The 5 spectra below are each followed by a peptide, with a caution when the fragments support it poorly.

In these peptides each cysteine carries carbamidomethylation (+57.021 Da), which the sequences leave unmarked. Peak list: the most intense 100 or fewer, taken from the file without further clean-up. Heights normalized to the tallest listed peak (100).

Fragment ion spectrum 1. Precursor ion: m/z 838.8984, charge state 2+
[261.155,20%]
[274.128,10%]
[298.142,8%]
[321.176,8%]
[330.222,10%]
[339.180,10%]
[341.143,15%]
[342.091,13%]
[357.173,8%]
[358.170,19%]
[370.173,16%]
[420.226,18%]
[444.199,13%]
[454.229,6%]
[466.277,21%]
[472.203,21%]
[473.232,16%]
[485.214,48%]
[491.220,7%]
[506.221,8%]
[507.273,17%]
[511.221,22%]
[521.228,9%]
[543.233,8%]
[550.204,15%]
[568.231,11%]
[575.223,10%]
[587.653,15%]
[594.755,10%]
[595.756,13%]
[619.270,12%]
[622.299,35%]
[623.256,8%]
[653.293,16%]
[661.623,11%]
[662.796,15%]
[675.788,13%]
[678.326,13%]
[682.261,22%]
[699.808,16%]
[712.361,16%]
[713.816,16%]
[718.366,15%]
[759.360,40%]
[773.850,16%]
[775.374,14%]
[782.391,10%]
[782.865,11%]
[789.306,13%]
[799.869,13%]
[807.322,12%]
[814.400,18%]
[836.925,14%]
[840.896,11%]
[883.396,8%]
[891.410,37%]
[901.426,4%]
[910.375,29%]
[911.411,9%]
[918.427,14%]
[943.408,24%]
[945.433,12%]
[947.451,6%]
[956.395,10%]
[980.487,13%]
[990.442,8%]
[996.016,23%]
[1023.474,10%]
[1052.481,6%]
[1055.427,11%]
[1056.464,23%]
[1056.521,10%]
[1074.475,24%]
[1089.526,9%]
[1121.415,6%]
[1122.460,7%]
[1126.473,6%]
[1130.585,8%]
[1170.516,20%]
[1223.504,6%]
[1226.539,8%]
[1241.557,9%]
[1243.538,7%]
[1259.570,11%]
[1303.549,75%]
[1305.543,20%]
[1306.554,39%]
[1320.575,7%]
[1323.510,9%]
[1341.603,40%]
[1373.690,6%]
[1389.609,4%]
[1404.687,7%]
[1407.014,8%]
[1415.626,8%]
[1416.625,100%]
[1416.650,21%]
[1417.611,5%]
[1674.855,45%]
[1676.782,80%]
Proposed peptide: IFIN(deam)NEWHDSVSSK - uncertain, 50%; or IFINN(deam)EWHDSVSSK - uncertain, 45%
These differ only in where the modification sits.
Observed mass: 1675.782 Da
Identified fragments, taking the likeliest candidate: 261.16 (b2), 321.18 (y3), 472.20 (int IN(deam)NE), 507.27 (y5), 594.76 (y10^2+), 622.30 (y6), 699.81 (y12-H2O^2+), 713.82 (b12-NH3^2+), 759.36 (y7), 773.85 (y13-NH3^2+), 918.43 (b7), 945.43 (y8), 1056.46 (y9-H2O), 1074.48 (y9), 1170.52 (b9), 1303.55 (y11), 1416.65 (y12), 1676.78 (parent)

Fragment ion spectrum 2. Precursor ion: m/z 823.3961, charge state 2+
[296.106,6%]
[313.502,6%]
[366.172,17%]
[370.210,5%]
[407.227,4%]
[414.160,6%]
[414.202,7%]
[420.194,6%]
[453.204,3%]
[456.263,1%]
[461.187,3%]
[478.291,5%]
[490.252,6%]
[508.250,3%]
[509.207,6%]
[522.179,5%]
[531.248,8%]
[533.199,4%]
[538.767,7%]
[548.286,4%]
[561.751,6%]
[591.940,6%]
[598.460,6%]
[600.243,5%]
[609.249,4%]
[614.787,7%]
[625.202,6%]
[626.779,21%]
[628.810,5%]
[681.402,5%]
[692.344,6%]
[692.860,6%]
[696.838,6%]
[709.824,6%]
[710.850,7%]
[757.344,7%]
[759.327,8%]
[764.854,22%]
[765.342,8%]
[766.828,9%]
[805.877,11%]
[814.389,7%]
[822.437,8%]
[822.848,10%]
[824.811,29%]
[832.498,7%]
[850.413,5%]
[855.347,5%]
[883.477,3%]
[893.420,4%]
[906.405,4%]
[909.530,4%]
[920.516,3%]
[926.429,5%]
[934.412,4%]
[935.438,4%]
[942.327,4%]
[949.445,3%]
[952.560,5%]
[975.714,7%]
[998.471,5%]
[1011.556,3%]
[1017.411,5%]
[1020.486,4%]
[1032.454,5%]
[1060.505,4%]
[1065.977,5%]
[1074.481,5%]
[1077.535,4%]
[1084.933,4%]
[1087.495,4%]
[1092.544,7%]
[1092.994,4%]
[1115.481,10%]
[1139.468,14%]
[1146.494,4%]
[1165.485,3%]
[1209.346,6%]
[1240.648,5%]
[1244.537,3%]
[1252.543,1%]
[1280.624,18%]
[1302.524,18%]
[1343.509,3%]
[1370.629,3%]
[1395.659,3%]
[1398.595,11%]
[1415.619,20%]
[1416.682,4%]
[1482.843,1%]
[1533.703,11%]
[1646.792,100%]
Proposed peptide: LHDSISEEGFHYLV - secure, 99%
PTMs: none; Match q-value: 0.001; Observed mass: 1644.778 Da; Stretches of unproven order: L1-H2, I5-F10
Identified fragments: 366.17 (b3), 453.20 (b4), 548.29 (b5-H2O), 626.78 (b11^2+), 764.85 (b13^2+), 814.39 (parent-H2O^2+), 1087.50 (a10), 1115.48 (b10), 1252.54 (b11), 1280.62 (y11), 1395.66 (y12), 1415.62 (b12)

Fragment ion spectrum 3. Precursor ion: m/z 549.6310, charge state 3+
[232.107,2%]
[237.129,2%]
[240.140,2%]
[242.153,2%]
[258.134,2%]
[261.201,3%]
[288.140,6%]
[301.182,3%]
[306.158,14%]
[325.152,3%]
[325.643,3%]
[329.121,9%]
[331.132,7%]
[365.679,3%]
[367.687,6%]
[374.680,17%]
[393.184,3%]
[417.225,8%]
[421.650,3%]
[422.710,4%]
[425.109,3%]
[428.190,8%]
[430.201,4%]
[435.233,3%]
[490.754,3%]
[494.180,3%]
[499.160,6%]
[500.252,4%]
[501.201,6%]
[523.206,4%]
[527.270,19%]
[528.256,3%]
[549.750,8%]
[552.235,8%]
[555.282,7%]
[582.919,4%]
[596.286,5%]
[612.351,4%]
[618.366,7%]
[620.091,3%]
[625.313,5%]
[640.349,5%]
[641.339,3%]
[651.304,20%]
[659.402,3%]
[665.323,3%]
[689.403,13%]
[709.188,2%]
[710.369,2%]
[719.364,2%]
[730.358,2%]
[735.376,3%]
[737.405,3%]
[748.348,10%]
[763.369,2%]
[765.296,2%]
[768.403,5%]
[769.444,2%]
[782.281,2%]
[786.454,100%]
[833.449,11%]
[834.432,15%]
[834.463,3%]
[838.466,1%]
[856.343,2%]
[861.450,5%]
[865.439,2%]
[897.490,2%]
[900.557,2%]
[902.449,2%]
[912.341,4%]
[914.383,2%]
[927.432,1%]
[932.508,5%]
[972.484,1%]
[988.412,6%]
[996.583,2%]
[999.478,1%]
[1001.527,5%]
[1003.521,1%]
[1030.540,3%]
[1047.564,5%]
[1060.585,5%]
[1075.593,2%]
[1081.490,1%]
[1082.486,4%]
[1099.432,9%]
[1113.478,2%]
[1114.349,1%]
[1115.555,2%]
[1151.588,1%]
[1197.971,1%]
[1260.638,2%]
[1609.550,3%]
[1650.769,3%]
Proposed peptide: VHS(-h2o)CGKPIPACVVLK - probable, 85%
PTMs: dehydration on S3; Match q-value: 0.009; Observed mass: 1645.871 Da; Stretches of unproven order: V1-S3, C4-G5, C11-K15
Identified fragments: 288.14 (b3-H2O), 306.16 (b3), 365.68 (b7-H2O^2+), 374.68 (b7^2+), 422.71 (b8-NH3^2+), 523.21 (b5), 618.37 (y5), 640.35 (int PACVVL), 651.30 (b6), 689.40 (y6), 730.36 (b7-H2O), 748.35 (b7), 786.45 (y7), 833.45 (a8), 861.45 (b8), 996.58 (y9)

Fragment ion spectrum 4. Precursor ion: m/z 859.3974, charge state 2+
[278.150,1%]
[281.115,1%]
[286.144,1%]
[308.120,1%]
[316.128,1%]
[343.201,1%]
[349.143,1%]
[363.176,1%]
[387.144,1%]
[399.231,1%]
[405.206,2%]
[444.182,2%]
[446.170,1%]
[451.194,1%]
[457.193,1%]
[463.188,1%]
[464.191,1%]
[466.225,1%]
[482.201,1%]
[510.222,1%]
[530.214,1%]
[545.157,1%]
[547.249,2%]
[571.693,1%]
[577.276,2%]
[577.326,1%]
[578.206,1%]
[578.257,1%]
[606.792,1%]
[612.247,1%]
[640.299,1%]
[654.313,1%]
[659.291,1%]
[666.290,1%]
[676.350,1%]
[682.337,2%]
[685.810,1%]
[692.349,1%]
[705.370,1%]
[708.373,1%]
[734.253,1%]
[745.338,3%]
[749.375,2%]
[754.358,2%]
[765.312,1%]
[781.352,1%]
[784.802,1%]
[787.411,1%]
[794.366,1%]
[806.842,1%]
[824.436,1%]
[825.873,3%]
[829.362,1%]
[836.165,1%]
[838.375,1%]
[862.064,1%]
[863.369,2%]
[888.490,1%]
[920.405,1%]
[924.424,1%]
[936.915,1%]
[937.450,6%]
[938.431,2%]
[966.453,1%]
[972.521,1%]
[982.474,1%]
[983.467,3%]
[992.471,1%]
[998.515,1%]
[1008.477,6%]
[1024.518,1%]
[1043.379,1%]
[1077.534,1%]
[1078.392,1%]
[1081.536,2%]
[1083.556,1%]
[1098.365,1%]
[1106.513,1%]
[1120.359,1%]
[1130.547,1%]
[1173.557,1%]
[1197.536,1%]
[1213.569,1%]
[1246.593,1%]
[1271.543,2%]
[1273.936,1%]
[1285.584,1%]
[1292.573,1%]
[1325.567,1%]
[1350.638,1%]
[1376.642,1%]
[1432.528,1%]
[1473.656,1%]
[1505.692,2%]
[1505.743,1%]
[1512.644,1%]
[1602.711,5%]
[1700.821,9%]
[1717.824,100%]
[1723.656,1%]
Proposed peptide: VEGFNYAGMGN(deam)STNKK - probable, 85%; or VEGFNYAGMGNSTN(deam)KK - outside chance, 5%
These differ only in where the modification sits.
PTMs: deamidation on N11; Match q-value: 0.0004; Observed mass: 1716.780 Da; Stretches of unproven order: V1-E2, S12-K16
Identified fragments, taking the likeliest candidate: 286.14 (b3), 530.21 (b5-NH3), 547.25 (b5), 577.28 (y11-H2O^2+), 577.33 (y5), 692.35 (y6), 745.34 (y14^2+), 749.38 (y7), 781.35 (b7), 838.38 (b8), 920.41 (y9-NH3), 937.45 (y9), 1008.48 (y10), 1285.58 (y12)

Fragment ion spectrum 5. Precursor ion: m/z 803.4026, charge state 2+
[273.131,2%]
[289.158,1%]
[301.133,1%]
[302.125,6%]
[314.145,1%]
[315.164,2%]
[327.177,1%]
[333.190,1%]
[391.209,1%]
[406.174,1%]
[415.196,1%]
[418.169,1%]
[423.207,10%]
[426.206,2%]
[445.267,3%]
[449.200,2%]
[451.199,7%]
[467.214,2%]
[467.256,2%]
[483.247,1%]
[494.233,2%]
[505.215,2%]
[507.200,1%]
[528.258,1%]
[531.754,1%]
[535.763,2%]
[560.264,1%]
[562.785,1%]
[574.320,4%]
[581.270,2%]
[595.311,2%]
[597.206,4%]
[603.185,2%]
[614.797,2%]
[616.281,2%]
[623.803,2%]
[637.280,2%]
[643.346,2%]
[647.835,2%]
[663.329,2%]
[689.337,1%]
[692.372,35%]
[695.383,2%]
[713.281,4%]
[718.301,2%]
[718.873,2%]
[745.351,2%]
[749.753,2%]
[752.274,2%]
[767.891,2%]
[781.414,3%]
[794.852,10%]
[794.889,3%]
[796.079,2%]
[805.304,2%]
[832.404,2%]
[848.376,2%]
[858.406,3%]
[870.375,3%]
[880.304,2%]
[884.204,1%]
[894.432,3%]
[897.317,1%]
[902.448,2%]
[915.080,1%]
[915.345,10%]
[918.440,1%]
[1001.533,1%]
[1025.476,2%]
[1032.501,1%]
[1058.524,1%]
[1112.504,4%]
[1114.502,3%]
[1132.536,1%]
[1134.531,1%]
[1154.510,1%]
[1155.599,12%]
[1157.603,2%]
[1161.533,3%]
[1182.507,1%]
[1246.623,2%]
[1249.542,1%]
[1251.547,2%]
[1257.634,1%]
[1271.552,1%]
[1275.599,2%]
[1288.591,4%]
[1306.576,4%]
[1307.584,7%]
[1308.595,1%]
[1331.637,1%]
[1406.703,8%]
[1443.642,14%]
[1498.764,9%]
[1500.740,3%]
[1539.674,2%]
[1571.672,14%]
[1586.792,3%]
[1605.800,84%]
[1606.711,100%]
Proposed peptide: AQNHPGVNVDELGQK - favoured, 65%
Observed mass: 1604.791 Da
Identified fragments: 314.15 (b3), 315.16 (y3-NH3), 423.21 (a4), 451.20 (b4), 574.32 (y5), 581.27 (b11^2+), 689.34 (y6), 767.89 (y14^2+), 794.89 (parent-NH3^2+), 902.45 (y8), 1001.53 (y9), 1032.50 (b10), 1155.60 (y11), 1161.53 (b11), 1331.64 (b13), 1406.70 (y13), 1605.80 (parent)

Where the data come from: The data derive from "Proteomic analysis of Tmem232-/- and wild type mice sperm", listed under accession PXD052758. Source species: Mus musculus. The proteins underwent trypsin digestion. The data come from timsTOF Pro. Note that fragments of known charge are reported as if singly charged.